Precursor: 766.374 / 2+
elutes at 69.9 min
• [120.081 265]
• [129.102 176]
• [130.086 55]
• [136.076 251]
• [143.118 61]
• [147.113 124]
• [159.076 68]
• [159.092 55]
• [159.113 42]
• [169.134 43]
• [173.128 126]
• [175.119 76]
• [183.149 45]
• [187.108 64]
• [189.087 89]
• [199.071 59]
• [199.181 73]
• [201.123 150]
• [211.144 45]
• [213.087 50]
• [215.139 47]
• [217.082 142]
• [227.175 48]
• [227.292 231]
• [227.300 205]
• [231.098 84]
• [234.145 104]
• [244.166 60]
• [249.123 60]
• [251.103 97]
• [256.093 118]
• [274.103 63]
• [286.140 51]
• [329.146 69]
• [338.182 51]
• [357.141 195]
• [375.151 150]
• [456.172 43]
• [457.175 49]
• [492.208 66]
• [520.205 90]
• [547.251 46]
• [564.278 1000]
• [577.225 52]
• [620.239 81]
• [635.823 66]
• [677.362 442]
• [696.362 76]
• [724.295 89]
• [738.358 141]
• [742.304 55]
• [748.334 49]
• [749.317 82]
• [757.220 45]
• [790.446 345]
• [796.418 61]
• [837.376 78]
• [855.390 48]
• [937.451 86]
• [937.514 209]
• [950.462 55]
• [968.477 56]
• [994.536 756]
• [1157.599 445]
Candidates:
1. DTGTYGFLLPERY	almost certain, 99%
Calculated monoisotopic mass: 1530.7355 Da | From protein: Carboxypeptidase B2 (CPB2, Q96IY4) | Organism: Homo sapiens | Observed mass: 1530.733 Da
Annotated peaks:
- y4, 564.278
- y8, 994.536
- y9, 1157.599
- y5, 677.362
- y6, 790.446
- immonium F, 120.081
- immonium Y, 136.076
- y7, 937.514
- b4-H2O, 357.141
- b4, 375.151
- b2, 217.082
- b3-H2O, 256.093
- b5-H2O, 520.205
- b7-H2O, 724.295
- a2, 189.087
- b8-H2O, 837.376
- int(LL-CO), 199.181
- int(TG), 159.076
- b3, 274.103
- b2-H2O, 199.071
- b9, 968.477
- b9-H2O, 950.462
- b7, 742.304
- b6-H2O, 577.225
- y2, 338.182
- int(LL), 227.175
- b8, 855.390
- y4-NH3, 547.251
- int(LP-CO), 183.149
- int(LP), 211.144

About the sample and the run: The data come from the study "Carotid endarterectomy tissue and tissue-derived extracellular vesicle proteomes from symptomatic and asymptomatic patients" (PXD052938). The sample originates from Homo sapiens. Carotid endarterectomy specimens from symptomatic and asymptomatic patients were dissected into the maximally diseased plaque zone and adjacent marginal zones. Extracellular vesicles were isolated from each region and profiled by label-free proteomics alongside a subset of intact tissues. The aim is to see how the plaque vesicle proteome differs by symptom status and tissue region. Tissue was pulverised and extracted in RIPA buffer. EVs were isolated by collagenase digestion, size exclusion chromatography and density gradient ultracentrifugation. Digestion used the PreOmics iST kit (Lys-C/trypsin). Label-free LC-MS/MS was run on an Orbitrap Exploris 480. The digesting enzyme was trypsin. These are HCD spectra acquired on Orbitrap Exploris 480.